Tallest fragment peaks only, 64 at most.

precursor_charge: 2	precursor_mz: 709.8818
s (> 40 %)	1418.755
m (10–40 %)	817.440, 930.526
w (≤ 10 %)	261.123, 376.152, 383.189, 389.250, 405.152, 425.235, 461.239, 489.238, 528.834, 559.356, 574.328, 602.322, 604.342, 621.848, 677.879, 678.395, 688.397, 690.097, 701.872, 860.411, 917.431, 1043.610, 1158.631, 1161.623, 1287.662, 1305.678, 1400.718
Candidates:
  LM[+15.9949]DLLEEGLK[+86.0368]R (fairly high, 90%)
PTMs: oxidation on M2 and hydroxyisobutyrylation on K10; Elemental formula: C61H107N15O21S; Precursor mass error: +0.3 ppm; Cleavages seen: 9 of 10; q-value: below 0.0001; Taxon: Mus musculus; Observed mass: 1417.749 Da; Order taken from the database: K10-R11
What each peak is: 261.123 (b2) | 376.152 (b3) | 389.250 (y2) | 461.239 (a4) | 489.238 (b4) | 559.356 (y4) | 574.328 (a5) | 602.322 (b5) | 677.879 (precursor-CH4SO++) | 688.397 (y5) | 817.440 (y6) | 860.411 (b7) | 917.431 (b8) | 930.526 (y7) | 1043.610 (y8) | 1158.631 (y9) | 1287.662 (y10-H2O) | 1305.678 (y10) | 1418.755 (precursor)

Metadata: The analysed material came from Mus musculus. Conditions of this sample: material: kidney. The digest was prepared with trypsin. These spectra were measured on timsTOF Pro. Fragments with a clear isotope pattern were recalculated as singly charged ions.